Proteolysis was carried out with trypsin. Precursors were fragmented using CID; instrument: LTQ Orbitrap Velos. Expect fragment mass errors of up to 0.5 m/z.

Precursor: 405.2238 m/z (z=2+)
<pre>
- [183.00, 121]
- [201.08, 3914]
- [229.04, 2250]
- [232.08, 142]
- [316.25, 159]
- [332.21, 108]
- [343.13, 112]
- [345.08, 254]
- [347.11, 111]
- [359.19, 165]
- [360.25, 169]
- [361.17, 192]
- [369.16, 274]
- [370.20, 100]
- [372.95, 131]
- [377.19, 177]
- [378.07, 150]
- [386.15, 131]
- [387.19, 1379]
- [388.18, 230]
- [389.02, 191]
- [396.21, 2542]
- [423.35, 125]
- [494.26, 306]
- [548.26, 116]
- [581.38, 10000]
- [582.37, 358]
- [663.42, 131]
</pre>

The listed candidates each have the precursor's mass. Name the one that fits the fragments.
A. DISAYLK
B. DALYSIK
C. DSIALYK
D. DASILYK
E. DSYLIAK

The answer is DISAYLK, option A. Matched b and y ions by option: 7 for A, 2 for B, 5 for C, 3 for D and 1 for E.

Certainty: 0.95
Annotated peaks: a(2) (201.08), b(2) (229.04), b(4)-18 (369.16), b(4) (387.19), b(4) isotope (388.18), precursor-18(2+) (396.21), y(4) (494.26), y(5) (581.38), y(5) isotope (582.37)